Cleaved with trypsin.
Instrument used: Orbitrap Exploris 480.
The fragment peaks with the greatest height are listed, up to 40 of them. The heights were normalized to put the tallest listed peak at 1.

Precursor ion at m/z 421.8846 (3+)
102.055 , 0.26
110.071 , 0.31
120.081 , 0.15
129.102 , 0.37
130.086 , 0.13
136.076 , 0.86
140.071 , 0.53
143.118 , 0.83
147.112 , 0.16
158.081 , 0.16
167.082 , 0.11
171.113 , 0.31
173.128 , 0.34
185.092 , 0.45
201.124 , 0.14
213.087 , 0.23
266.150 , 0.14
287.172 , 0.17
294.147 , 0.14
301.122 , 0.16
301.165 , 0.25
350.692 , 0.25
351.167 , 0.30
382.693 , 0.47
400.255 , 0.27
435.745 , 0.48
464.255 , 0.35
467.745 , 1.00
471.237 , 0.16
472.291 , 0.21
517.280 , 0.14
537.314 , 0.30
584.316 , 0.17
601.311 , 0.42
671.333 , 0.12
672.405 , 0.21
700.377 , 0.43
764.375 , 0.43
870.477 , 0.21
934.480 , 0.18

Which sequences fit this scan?
ETVGLYHLGM(ox)K
Probability: 99%

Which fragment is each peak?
[(467.745, "y8^2"), (136.076, "immonium Y"), (143.118, "internal-GL-CO"), (435.745, "y8-CH4SO^2"), (382.693, "y6^2"), (764.375, "y6"), (700.377, "y6-CH4SO"), (601.311, "y5"), (129.102, "y1-H2O"), (464.255, "y4"), (173.128, "internal-TV-CO"), (171.113, "internal-GL"), (110.071, "immonium H"), (351.167, "y3"), (537.314, "y5-CH4SO"), (400.255, "y4-CH4SO"), (102.055, "a1"), (350.692, "y6-CH4SO^2"), (301.165, "y5^2"), (213.087, "b2-H2O"), (870.477, "y8-CH4SO"), (934.480, "y8"), (287.172, "y3-CH4SO"), (471.237, "internal-GLYH"), (147.112, "y1"), (294.147, "y2"), (201.124, "internal-TV"), (517.280, "y9^2"), (130.086, "y1-NH3")]

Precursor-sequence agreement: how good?
Calc. m/z 421.8849, error -0.7 ppm.